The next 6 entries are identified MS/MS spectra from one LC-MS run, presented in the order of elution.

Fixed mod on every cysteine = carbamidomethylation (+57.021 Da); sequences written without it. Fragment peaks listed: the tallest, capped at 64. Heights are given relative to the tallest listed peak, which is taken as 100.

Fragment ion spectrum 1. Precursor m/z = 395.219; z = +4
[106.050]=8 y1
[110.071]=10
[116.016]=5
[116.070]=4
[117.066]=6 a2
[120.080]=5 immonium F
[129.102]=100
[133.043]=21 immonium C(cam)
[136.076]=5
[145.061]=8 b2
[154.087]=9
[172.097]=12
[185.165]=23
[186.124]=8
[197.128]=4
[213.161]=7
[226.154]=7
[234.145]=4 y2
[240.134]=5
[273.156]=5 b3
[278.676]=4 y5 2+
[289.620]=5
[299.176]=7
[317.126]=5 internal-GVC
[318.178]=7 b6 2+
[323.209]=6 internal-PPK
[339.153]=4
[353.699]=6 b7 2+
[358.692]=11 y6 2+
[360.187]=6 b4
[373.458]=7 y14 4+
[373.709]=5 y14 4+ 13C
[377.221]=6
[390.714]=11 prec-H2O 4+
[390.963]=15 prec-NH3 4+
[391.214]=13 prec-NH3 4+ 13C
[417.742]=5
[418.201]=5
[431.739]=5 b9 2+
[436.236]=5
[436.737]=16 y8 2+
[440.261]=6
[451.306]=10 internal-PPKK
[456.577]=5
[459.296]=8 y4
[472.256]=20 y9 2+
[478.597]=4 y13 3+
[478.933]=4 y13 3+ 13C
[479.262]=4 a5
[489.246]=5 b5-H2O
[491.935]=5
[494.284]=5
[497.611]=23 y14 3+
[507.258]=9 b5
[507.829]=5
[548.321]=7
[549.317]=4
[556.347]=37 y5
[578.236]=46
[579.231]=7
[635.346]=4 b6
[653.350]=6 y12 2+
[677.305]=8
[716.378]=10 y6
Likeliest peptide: SGKSFKAGVCPPKKS (prob. 99%)
Chemical formula: C69H116N20O20S | From protein: Antileukoproteinase (SLPI, P03973) | Organism: Homo sapiens | Precursor neutral mass: 1576.847 Da

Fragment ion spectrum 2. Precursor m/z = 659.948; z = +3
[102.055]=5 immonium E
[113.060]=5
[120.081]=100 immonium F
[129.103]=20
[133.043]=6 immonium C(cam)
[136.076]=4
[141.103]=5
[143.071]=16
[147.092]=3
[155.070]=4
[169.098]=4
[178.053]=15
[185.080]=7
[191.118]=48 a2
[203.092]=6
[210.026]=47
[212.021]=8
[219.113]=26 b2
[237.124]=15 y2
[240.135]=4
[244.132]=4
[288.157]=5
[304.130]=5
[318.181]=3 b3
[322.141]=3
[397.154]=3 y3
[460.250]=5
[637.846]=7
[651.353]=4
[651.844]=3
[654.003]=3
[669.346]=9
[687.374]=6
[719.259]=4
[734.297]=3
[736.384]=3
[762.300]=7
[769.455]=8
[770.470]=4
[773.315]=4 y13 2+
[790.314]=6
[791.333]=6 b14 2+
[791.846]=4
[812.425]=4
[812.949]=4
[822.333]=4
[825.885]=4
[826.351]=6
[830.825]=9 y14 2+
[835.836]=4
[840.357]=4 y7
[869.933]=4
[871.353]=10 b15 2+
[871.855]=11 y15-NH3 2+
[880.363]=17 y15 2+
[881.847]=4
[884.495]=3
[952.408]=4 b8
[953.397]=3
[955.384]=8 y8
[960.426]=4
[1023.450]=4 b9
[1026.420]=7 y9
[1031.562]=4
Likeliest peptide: AFVDKCCAADDKEACFA (prob. 99%)
Chemical formula: C82H124N22O29S3 | From protein: Albumin (ALB, P02769) | Organism: Bos taurus | Precursor neutral mass: 1976.822 Da

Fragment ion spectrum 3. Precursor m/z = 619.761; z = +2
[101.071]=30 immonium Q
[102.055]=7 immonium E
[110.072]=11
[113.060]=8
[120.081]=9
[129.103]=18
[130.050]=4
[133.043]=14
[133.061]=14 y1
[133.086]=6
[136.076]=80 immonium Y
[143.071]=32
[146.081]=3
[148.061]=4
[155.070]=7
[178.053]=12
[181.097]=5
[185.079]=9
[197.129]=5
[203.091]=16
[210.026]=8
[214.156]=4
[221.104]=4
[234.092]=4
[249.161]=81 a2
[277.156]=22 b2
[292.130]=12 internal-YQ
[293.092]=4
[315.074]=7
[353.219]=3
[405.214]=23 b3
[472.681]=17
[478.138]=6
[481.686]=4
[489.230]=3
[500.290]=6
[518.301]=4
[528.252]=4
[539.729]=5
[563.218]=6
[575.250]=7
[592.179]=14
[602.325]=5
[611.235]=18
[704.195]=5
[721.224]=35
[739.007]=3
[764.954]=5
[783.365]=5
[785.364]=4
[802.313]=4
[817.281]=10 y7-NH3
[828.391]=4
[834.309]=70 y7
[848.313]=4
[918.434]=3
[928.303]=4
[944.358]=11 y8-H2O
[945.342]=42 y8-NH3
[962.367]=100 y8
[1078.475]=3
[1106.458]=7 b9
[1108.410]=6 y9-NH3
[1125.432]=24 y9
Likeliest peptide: LYQNEVEDDD-[Amidated] (prob. 85%) or something unlisted (prob. 15%)
Chemical formula: C51H75N13O23 | From protein: Storkhead-box protein 1 (STOX1, Q6ZVD7) | Organism: Homo sapiens | Precursor neutral mass: 1237.507 Da

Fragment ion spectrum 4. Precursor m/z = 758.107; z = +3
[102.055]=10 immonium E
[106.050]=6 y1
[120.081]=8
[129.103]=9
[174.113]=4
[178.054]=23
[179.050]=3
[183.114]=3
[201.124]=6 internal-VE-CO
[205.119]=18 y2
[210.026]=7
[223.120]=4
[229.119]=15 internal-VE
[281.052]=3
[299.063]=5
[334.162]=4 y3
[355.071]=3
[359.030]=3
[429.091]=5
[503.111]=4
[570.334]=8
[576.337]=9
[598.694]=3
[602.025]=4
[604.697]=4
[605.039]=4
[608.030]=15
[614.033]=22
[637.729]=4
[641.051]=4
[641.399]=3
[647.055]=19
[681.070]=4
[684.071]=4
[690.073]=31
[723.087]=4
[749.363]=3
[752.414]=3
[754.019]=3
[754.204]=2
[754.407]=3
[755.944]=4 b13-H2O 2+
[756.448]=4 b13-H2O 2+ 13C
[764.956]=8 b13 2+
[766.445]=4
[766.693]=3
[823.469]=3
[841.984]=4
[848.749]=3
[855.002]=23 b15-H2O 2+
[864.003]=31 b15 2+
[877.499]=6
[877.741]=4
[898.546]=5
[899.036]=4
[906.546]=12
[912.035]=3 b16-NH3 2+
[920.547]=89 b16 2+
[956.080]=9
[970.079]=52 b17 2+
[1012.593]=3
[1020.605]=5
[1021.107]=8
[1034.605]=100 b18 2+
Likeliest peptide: IVRYTRKVPQVSTPTLVEVS (prob. 90%)
Chemical formula: C102H174N28O30 | From protein: Albumin (ALB, P02769) | Organism: Bos taurus | Precursor neutral mass: 2271.299 Da

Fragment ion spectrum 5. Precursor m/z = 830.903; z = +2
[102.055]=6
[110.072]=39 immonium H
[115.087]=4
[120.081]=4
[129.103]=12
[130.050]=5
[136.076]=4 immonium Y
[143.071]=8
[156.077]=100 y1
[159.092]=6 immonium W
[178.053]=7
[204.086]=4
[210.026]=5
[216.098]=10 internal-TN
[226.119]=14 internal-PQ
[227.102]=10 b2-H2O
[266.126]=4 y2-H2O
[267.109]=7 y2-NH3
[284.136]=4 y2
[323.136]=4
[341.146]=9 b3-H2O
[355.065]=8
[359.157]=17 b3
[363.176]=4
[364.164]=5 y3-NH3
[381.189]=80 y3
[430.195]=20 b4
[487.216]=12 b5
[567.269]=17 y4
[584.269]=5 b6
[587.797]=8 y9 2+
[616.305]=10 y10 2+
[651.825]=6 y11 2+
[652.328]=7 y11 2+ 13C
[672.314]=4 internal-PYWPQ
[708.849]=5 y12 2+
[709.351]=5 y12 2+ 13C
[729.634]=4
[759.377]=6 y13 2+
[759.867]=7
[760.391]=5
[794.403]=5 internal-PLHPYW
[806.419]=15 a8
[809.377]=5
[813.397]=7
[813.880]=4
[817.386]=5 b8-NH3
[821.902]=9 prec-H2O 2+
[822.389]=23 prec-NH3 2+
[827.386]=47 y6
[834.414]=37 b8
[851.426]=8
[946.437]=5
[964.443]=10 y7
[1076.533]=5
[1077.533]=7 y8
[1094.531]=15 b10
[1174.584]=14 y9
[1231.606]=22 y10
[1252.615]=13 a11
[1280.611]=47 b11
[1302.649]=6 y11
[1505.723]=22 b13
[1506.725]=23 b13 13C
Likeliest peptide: [Acetyl]-TTNAGPLHPYWPQH (prob. 99%)
Chemical formula: C77H105N21O21 | From protein: 3-beta-hydroxysteroid-Delta(8),Delta(7)-isomerase (EBP, Q15125) | Organism: Homo sapiens | Precursor neutral mass: 1659.791 Da

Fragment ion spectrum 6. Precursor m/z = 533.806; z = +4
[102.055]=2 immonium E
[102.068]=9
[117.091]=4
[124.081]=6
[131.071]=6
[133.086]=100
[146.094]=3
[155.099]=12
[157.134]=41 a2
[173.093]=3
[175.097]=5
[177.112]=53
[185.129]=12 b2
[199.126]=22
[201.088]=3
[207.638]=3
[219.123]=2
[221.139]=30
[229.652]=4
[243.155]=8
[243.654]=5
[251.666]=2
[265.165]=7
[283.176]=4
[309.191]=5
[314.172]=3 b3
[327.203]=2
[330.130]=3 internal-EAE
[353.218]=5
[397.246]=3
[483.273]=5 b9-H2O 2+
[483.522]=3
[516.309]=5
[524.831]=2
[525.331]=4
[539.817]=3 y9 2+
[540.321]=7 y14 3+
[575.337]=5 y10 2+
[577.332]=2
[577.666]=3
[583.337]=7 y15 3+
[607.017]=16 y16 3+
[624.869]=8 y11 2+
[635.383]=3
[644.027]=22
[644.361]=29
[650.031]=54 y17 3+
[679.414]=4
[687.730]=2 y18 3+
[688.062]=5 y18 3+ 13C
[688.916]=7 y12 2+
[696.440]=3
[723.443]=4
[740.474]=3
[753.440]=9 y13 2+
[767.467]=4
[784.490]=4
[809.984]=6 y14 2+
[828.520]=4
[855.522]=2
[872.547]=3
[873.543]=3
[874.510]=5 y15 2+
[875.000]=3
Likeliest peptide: AIEAELEKVAHQLQALRRG (prob. 99%)
Chemical formula: C92H158N30O28 | From protein: Chromogranin-A (CHGA, P10645) | Organism: Homo sapiens | Precursor neutral mass: 2131.195 Da

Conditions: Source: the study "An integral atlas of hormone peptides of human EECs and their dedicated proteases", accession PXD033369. Species sampled: Homo sapiens. Sample details: genotype: wild type. The peptides went into the measurement without being digested by a protease. The instrument in this experiment was Orbitrap Exploris 480.